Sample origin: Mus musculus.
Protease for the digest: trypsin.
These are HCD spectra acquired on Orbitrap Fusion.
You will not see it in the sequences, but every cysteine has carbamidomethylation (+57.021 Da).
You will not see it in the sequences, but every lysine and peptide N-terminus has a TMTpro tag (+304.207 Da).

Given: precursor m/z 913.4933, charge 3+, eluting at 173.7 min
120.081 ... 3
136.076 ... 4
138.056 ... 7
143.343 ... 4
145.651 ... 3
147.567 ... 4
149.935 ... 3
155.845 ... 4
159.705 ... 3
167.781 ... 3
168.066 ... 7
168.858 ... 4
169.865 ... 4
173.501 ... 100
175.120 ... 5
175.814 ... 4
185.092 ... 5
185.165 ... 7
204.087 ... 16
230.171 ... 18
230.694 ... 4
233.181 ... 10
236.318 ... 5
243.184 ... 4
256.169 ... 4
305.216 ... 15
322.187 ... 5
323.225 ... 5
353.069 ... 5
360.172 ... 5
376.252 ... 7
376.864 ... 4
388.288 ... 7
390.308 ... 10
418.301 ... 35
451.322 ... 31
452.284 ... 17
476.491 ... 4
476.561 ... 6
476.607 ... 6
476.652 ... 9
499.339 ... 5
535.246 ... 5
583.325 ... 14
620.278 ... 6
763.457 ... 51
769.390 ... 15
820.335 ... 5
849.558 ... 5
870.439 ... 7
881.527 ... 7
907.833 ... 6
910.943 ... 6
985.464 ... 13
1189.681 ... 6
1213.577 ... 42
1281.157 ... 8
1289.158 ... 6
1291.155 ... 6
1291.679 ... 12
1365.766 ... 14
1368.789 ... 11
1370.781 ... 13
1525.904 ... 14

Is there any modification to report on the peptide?
None to report.

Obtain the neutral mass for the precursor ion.
The expression (m/z − 1.00728) × 3 evaluates to 2737.458 Da.

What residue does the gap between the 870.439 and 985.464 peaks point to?
That is a gap of 115.025, so it matches aspartate (D) (residue mass 115.027).

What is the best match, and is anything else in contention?
1) FMADTDLDPGCTLNKK | high

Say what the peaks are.
451.322: y(1)
499.339: y(3)^2
1525.904: y(8)
763.457: y(8)^2
452.284: b(1)
583.325: b(2)
769.390: b(4)
870.439: b(5)
985.464: b(6)
1213.577: b(8)
120.081: imm(F)
305.216: intact tag

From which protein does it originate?
Threonine--tRNA ligase 1, cytoplasmic (Tars1, Q9D0R2), residues 645 to 660.

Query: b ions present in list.
b1, b2, b4, b5, b6 and b8.